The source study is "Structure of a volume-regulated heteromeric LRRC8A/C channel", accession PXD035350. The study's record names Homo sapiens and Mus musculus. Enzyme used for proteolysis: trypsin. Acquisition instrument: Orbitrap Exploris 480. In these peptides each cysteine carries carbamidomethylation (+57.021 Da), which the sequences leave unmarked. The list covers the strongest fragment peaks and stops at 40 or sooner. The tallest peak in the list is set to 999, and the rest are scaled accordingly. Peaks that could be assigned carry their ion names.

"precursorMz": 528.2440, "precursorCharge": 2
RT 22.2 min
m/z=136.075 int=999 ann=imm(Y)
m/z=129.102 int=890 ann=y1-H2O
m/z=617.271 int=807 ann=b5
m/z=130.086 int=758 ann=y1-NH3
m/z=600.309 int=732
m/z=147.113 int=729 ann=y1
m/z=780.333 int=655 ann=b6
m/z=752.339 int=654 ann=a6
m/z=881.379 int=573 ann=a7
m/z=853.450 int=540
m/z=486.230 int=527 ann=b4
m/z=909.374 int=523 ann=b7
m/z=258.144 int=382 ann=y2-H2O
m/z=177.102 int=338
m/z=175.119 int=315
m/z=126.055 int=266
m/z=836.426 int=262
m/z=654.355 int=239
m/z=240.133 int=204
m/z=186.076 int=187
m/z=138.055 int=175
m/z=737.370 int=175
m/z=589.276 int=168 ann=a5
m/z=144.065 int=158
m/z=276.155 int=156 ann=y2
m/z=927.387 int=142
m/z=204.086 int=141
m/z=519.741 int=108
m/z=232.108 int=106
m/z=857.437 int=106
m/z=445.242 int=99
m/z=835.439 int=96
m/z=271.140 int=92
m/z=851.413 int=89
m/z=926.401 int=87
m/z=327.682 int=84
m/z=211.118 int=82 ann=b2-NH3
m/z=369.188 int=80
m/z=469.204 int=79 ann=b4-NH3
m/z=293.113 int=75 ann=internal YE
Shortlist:
* AREEMYEK | 0.99
PTMs: none
Formula: C44H70N12O16S
Intensity explained: 63%